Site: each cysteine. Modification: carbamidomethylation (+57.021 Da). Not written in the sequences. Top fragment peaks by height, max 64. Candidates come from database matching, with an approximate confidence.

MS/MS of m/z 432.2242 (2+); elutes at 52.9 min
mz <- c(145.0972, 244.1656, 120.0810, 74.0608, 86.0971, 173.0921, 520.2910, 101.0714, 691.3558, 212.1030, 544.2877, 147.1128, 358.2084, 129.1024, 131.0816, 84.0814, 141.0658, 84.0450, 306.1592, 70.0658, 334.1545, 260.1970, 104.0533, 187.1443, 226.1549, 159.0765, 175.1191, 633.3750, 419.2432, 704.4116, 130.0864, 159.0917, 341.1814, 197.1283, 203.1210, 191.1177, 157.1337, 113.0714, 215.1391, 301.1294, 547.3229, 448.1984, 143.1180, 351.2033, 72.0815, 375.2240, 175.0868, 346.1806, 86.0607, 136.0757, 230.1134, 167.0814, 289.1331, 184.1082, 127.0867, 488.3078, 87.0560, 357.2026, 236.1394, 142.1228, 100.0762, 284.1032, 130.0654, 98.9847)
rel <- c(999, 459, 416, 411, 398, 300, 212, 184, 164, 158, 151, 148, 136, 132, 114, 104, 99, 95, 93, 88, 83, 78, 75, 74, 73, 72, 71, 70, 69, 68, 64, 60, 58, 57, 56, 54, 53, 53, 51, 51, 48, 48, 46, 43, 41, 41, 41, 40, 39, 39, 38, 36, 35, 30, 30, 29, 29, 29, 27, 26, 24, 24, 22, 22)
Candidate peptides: {"TAFWNPK": 0.99}
PTMs: none; Chemical formula: C42H58N10O10; Theoretical neutral mass: 862.4337 Da; Precursor error: +0.1 ppm; Share of listed intensity explained: 62%; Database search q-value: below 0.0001; Source protein: Glycogen debranching enzyme (agla, A0A8C4DB78); Protein's organism: Dicentrarchus labrax; Measured neutral mass: 862.434 Da; Order taken from the database: T1-A2
Identified fragments: 145.10 -> a2 | 244.17 -> y2 | 120.08 -> F immonium | 74.06 -> a1 | 173.09 -> b2 | 691.36 -> y5 | 212.10 -> int NP | 544.29 -> y4 | 147.11 -> y1 | 358.21 -> y3 | 129.10 -> y1-H2O | 84.08 -> K-NH3 immonium | 306.16 -> int FW-CO | 70.07 -> P immonium | 334.15 -> int FW | 226.15 -> y2-H2O | 130.09 -> y1-NH3 | 159.09 -> W immonium | 341.18 -> y3-NH3 | 301.13 -> int WN | 448.20 -> int FWN | 346.18 -> y5^2 | 184.11 -> int NP-CO | 87.06 -> N immonium

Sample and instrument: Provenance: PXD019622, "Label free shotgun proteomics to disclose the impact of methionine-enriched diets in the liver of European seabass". The sample was taken from Dicentrarchus labrax. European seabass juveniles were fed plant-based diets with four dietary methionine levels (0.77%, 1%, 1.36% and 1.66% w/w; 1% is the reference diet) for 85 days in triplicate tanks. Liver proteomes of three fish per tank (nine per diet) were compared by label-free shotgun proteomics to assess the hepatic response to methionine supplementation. Conditions of this sample: material: liver; time: 85 days of feeding. Protein digestion was performed with trypsin. Spectra from Q Exactive.